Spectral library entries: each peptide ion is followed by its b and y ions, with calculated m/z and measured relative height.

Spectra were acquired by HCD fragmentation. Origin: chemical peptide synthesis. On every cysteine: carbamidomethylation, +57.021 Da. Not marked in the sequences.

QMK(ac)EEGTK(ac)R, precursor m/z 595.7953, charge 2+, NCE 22
175.119	18	y1
260.106	22	b2
345.224	20	y2
430.212	15	b3
446.272	15	y3
466.246	54	y7++
503.294	90	y4
531.766	18	y8++
559.254	9	b4
632.336	82	y5
688.297	6	b5
761.379	100	y6
846.366	2	b7
931.484	45	y7
1016.472	3	b8
1062.525	5	y8

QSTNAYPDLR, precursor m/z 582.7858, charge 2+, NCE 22
175.119	3	y1
216.098	17	b2
288.203	46	y2
317.146	3	b3
403.230	3	y3
424.717	2	y7++
431.188	2	b4
475.241	3	y8++
500.283	100	y4
502.226	6	b5
663.346	45	y5
665.289	6	b6
734.383	15	y6
848.426	11	y7
877.369	4	b8
949.474	14	y8
1036.506	4	y9

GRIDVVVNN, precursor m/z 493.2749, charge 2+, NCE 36
133.061	42	y1
247.104	23	y2
327.214	1	b3
346.172	2	y3
442.241	69	b4
541.309	89	b5
640.378	100	b6
739.446	27	b7
853.489	16	b8